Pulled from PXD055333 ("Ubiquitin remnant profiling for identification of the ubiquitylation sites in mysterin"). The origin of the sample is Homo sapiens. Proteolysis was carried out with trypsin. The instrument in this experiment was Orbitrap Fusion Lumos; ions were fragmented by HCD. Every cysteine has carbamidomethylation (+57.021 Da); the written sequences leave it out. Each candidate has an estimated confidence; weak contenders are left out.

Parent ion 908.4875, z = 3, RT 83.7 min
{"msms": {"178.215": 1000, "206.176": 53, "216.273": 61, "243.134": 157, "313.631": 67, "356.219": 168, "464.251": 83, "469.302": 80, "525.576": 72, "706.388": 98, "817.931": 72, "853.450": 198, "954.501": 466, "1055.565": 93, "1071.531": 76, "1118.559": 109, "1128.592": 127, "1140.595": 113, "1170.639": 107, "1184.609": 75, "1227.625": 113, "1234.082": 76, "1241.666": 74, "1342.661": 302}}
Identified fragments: 243.134 = b2+; 356.219 = b3+; 464.251 = y4+; 469.302 = b4+; 706.388 = y5+; 853.450 = y6+; 954.501 = y7+; 1071.531 = y18++; 1140.595 = y9+; 1184.609 = y20++; 1227.625 = y10+; 1342.661 = y11+
Candidate: LELLIDKTENLVDSSVTFK[+114.0429]TTSR - 0.99
Elemental formula: C118H199N31O42
Precursor error: +0.7 ppm
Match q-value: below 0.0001
Stretches of unproven order: L1-E2, D6-V12, S15-V16, T20-R23